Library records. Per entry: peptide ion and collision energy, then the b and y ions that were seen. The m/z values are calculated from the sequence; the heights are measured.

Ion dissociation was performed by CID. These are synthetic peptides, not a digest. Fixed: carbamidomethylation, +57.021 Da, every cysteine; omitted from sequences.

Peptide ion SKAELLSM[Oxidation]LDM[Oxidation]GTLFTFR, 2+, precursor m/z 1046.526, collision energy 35
423.235=278 y3
529.298=111 b5
570.303=555 y4
642.382=389 b6
683.388=333 y5
729.414=166 b7
784.435=111 y6
841.457=389 y7
876.450=166 b8
938.963=111 y16(2+)
988.492=833 y8
989.534=444 b9
1003.010=166 y17(2+)
1103.519=555 y9
1104.561=666 b10
1216.603=444 y10
1251.596=166 b11
1363.638=333 y11
1409.665=166 b13
1450.671=999 y12
1522.749=278 b14
1563.755=389 y13
1669.818=389 b15
1676.839=111 y14
1770.865=111 b16
1917.934=111 b17

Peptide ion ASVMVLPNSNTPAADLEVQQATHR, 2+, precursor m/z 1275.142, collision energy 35
413.226=50 y3
484.263=60 y4
488.254=40 b5
601.338=30 b6
612.321=70 y5
718.368=20 y13(2+)
740.380=190 y6
768.892=10 y14(2+)
812.433=20 b8
825.913=50 y15(2+)
839.448=240 y7
869.429=70 y16(2+)
899.466=20 b9
926.451=30 y17(2+)
968.491=130 y8
974.977=999 y18(2+)
1013.508=20 b10
1031.519=410 y19(2+)
1081.575=659 y9
1114.556=90 b11
1146.574=160 y21(2+)
1188.087=20 b23(2+)
1196.108=50 y22(2+)
1196.602=270 y10
1211.609=70 b12
1239.624=30 y23(2+)
1267.639=40 y11
1338.676=50 y12
1353.683=30 b14
1435.729=699 y13
1468.710=50 b15
1536.776=170 y14
1581.794=20 b16
1650.819=90 y15
1710.837=20 b17
1737.851=80 y16
1809.905=20 b18
1851.894=50 y17
1937.964=10 b19
1948.947=639 y18

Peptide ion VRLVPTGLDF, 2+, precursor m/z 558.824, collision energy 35
166.086=40 y1
256.177=20 b2
281.113=260 y2
369.261=20 b3
394.197=20 y3
418.771=90 b8(2+)
451.219=30 y4
468.329=999 b4
476.285=440 b9(2+)
565.382=10 b5
649.319=789 y6
666.430=80 b6
723.451=50 b7
748.388=10 y7
836.535=440 b8
861.472=20 y8
951.562=220 b9

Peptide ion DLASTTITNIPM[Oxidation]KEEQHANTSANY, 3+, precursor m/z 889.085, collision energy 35
296.124=60 y2
300.155=30 b3
367.161=20 y3
387.187=20 b4
454.193=30 y4
555.241=30 y5
589.283=20 b6
669.284=20 y6
696.313=20 y12(2+)
702.367=50 b7
740.321=40 y7
766.387=30 b14(2+)
769.831=20 y13(2+)
803.415=40 b8
818.357=250 y14(2+)
830.909=70 b15(2+)
874.899=50 y15(2+)
877.380=230 y8
917.457=20 b9
931.921=50 y16(2+)
963.467=20 b17(2+)
982.444=330 y17(2+)
998.986=110 b18(2+)
1005.438=20 y9
1030.542=190 b10
1038.986=170 y18(2+)
1056.007=290 b19(2+)
1089.510=220 y19(2+)
1106.531=360 b20(2+)
1134.481=20 y10
1140.034=150 y20(2+)
1150.047=290 b21(2+)
1183.550=240 y21(2+)
1185.566=989 b22(2+)
1219.069=180 y22(2+)
1242.587=999 b23(2+)

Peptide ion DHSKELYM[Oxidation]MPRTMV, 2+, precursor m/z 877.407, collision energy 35
253.093=40 b2
340.125=50 b3
468.220=40 b4
506.276=30 y4
576.247=20 b9(2+)
579.279=80 y9(2+)
597.263=30 b5
603.328=340 y5
643.801=20 y10(2+)
702.824=20 b11(2+)
707.848=80 y11(2+)
710.347=140 b6
734.369=180 y6
751.364=200 y12(2+)
753.347=50 b12(2+)
818.868=390 b13(2+)
819.894=999 y13(2+)
881.404=30 y7
1020.445=80 b8
1044.468=240 y8
1151.486=140 b9
1157.552=220 y9
1286.594=220 y10
1414.689=100 y11
1501.721=100 y12

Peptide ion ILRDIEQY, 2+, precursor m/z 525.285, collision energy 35
182.081=400 y1
306.197=20 b5(2+)
310.140=170 y2
370.719=220 b6(2+)
383.277=90 b3
412.201=40 y6(2+)
434.748=500 b7(2+)
439.182=150 y3
468.743=20 y7(2+)
498.303=100 b4
552.266=20 y4
611.388=340 b5
667.293=40 y5
740.430=390 b6
823.394=30 y6
868.489=999 b7

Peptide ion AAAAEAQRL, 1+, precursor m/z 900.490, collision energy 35
414.198=125 b5
416.262=83 y3
485.235=166 b6
487.299=999 y4
613.294=166 b7
616.341=83 y5
687.378=83 y6
758.416=166 y7
769.395=833 b8
829.453=42 y8

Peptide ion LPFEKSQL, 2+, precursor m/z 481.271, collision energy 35
211.144=40 b2
358.213=10 b3
376.203=50 y6(2+)
415.724=20 b7(2+)
424.729=999 y7(2+)
475.287=10 y4
487.255=10 b4
604.330=50 y5
751.398=180 y6
830.441=10 b7
848.451=50 y7

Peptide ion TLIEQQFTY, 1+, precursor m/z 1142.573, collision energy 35
457.266=30 b4
558.256=90 y4
585.324=100 b5
686.314=130 y5
713.383=350 b6
815.357=220 y6
860.451=769 b7
928.441=130 y7
961.499=999 b8

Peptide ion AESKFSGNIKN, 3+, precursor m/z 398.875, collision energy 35
133.061=10 y1
201.087=180 b2
244.645=10 y4(2+)
261.156=20 y2
282.145=60 b5(2+)
316.672=10 y6(2+)
354.172=20 b7(2+)
374.240=30 y3
390.206=40 y7(2+)
454.253=30 y8(2+)
488.283=40 y4
497.769=999 y9(2+)
531.783=20 b10(2+)
545.304=20 y5
562.291=100 y10(2+)
563.282=10 b5

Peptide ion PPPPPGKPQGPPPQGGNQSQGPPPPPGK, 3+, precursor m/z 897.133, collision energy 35
398.240=38 y4
477.264=57 b10(2+)
495.293=57 y5
592.345=38 y6
689.398=57 y7
746.420=75 y8
768.440=151 b8
800.915=38 b17(2+)
820.413=75 y17(2+)
864.944=999 b18(2+)
868.939=113 y18(2+)
953.520=38 b10
961.510=57 y10
1001.000=57 b21(2+)
1010.006=113 y21(2+)
1049.527=38 b22(2+)
1050.573=38 b11
1089.569=38 y11
1098.053=38 b23(2+)
1146.580=19 b24(2+)
1151.090=170 y24(2+)
1199.617=189 y25(2+)
1248.143=716 y26(2+)
1296.670=38 y27(2+)
1317.655=38 y14

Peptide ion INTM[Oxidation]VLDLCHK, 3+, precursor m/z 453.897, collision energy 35
228.134=190 b2
279.147=214 y4(2+)
336.660=48 y5(2+)
393.202=48 y6(2+)
442.737=404 y7(2+)
444.202=214 y3
516.254=95 y8(2+)
557.286=119 y4
566.778=999 y9(2+)
575.286=95 b5
607.289=48 b10(2+)
623.800=951 y10(2+)
672.313=143 y5
785.397=48 y6
803.397=24 b7

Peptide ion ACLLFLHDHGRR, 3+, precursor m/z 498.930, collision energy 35
232.075=120 b2
263.154=140 y4(2+)
320.667=10 y5(2+)
345.159=70 b3
389.197=30 y6(2+)
445.739=50 y7(2+)
458.243=30 b4
519.273=140 y8(2+)
525.300=60 y4
575.815=220 y9(2+)
632.357=999 y10(2+)
660.835=10 b11(2+)
712.372=50 y11(2+)
970.482=30 b8